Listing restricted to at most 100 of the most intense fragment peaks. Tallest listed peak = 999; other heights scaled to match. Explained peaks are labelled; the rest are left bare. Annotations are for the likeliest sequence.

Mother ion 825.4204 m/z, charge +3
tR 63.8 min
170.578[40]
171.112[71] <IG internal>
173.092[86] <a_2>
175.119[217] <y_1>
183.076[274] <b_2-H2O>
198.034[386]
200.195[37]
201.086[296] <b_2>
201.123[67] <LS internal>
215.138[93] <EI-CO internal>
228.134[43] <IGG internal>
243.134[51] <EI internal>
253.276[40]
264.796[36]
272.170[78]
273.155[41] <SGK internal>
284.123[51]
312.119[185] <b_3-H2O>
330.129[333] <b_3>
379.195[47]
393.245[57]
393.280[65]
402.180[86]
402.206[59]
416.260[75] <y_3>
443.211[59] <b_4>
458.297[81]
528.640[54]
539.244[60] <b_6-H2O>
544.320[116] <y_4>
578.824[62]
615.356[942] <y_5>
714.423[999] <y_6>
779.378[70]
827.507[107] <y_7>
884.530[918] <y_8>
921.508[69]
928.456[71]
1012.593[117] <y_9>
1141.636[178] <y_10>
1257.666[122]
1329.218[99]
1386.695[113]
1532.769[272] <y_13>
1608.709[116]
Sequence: EAEIGGLSGKFEDEQGLVAQLQR, probability 0.99
PTMs: none | Share of listed intensity explained: 75% | Cleavages seen: 13 of 22 | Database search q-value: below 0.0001

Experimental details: Species: Schistosoma mansoni. The sample: material: esophageal fragment of adult worm; time: adult, 45 days after mouse infection. The proteins underwent trypsin digestion. Acquisition instrument: Q Exactive HF.